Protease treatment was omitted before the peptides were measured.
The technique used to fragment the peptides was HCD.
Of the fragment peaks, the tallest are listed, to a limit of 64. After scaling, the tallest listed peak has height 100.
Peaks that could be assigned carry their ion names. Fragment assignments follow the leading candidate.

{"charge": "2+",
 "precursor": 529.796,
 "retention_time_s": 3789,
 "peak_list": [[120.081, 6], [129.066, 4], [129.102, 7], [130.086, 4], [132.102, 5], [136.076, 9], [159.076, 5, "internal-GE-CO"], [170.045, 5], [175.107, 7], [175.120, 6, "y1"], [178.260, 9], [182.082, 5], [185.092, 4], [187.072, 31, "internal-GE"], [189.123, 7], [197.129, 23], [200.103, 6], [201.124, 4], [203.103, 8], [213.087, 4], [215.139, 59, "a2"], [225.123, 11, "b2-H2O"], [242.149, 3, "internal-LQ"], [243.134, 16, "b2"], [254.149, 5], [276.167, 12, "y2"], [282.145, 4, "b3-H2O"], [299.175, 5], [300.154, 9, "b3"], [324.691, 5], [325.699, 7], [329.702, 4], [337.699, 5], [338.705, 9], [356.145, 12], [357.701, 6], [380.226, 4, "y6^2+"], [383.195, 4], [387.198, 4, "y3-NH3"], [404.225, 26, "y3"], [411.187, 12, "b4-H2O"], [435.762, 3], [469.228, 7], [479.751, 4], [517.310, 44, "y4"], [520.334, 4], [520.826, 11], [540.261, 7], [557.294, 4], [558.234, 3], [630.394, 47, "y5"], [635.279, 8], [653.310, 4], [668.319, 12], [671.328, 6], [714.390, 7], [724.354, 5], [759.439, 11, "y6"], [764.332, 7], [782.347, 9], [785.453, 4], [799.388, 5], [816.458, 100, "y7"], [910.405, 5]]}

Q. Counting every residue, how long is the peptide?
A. Peptide length = 9 residues.

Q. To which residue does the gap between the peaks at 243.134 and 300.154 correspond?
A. The gap equals 57.020 and corresponds to glycine (G), which has a residue mass of 57.021.

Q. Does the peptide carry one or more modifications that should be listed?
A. No, there is none to report.

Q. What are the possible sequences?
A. EIGELLQTR
Est. probability: 99%
Other candidates: -

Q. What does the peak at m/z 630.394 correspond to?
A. The peak at m/z 630.394 is assigned to y5, which represents the last 5 residues (LLQTR), charge 1+.

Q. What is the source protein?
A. Adenylosuccinate synthetase isozyme 2 (ADSS2, P30520), residues 316 to 324.